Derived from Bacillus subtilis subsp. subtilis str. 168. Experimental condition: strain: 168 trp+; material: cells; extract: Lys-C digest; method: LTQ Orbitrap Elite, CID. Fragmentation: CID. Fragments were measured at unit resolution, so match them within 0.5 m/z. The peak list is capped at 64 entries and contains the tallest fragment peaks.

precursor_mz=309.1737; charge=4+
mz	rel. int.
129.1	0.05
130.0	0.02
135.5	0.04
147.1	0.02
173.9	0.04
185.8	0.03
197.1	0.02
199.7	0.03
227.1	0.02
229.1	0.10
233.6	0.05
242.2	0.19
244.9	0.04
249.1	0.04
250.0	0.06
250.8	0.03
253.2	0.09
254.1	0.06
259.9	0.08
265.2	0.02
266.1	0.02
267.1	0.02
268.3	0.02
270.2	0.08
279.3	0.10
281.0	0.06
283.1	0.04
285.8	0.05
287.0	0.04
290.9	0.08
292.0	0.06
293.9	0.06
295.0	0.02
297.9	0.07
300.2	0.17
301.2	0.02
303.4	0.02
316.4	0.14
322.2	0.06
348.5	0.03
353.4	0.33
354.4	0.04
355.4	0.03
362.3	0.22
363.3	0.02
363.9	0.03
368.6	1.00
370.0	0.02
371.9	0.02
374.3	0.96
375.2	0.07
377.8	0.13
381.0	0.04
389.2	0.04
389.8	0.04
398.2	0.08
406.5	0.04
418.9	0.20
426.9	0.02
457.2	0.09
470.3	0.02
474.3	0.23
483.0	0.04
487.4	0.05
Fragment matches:
  374.3 y8+++
  353.4 y5-H2O++
  362.3 y5++
  418.9 y6++
  229.1 y3++
  253.2 b2-NH3
  457.2 y3
  270.2 b2
  398.2 b3
Proposed peptide: LRQIEHFYK, confident, 99%
Molecular formula: C58H88N16O14 | Monoisotopic mass: 1232.6666 Da | Explained intensity: 36% | Cleavages seen: 5 of 8 | From protein: Vegetative catalase (katA, P26901) | Residues: 454-462 | Measured neutral mass: 1232.666 Da | Residues whose order the peaks leave open: E5-H6, F7-K9